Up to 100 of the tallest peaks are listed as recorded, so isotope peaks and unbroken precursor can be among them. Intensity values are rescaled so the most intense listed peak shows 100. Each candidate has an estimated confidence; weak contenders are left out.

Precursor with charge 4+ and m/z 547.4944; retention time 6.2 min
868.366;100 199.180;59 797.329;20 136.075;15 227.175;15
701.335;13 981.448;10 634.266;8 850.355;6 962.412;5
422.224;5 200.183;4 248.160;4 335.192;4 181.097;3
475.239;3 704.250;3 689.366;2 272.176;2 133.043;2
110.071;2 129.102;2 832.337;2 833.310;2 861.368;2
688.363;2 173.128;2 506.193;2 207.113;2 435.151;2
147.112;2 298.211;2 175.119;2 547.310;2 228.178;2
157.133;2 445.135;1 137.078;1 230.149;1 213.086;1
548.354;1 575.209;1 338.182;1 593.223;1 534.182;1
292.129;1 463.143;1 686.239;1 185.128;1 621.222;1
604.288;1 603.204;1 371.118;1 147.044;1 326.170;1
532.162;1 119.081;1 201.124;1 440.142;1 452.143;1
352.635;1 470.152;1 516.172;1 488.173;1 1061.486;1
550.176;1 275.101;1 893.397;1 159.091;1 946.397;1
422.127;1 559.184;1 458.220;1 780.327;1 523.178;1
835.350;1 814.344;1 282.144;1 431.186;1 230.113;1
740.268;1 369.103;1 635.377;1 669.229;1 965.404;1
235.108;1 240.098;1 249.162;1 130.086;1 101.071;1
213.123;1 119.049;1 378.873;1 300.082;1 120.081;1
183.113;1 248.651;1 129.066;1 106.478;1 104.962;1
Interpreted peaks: 175.119 y1 +R; 338.182 y2 +Y; 475.239 y3 +H; 604.288 y4 +E; 701.335 y5 +P; 861.368 y6 +C[Carbamidomethyl]; 431.186 y6(2+); 962.412 y7 +T; 1061.486 y8 +V; 292.129 b2 +YQ; 275.101 b2-17; 101.071 immonium Q; 110.071 immonium H; 133.043 immonium C(cam); 136.075 immonium Y; 137.078 immonium Y isotope
Match: YQQEDHPDIVTC[Carbamidomethyl]PEHYR (0.90)
Elemental formula: C94H135N27O32S; Precursor mass error: -0.1 ppm; Intensity explained: 14%; Bonds covered: 9 of 16; Observed mass: 2185.948 Da; Stretches of unproven order: Y1-Q2, Q3-I9

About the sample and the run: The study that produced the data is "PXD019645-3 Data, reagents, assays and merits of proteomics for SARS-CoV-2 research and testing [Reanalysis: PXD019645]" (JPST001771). Sample details: material: cells. Digestion protease: trypsin. MS/MS acquired on Orbitrap Fusion Lumos.